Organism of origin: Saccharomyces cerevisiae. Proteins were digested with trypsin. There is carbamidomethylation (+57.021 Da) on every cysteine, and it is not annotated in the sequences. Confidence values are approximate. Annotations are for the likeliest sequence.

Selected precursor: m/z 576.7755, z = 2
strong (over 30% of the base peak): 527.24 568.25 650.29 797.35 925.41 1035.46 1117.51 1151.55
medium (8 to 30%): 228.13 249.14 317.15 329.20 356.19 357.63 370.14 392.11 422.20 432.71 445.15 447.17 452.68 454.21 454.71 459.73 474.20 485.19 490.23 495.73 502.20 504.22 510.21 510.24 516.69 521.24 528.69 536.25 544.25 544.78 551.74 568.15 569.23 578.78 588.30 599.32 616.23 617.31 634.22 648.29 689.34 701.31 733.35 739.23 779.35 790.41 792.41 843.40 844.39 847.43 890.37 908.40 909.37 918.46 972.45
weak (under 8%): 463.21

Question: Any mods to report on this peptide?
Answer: Yes, it has oxidation on M7.

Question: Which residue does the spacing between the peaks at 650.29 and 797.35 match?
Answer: The gap is 147.06, which matches phenylalanine (F), residue mass 147.07.

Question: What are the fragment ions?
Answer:
m/z 925.41: y7
m/z 650.29: y5
m/z 527.24: y8^2
m/z 797.35: y6
m/z 908.40: y7-NH3
m/z 228.13: b2
m/z 422.20: y3
m/z 454.71: y7-NH3^2
m/z 356.19: b3
m/z 536.25: y4
m/z 504.22: int. QFNN
m/z 544.78: precursor-CH4SO^2
m/z 617.31: b5
m/z 463.21: y7^2

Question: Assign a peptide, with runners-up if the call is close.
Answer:
  VQQFNNM[+15.9949]QK 0.99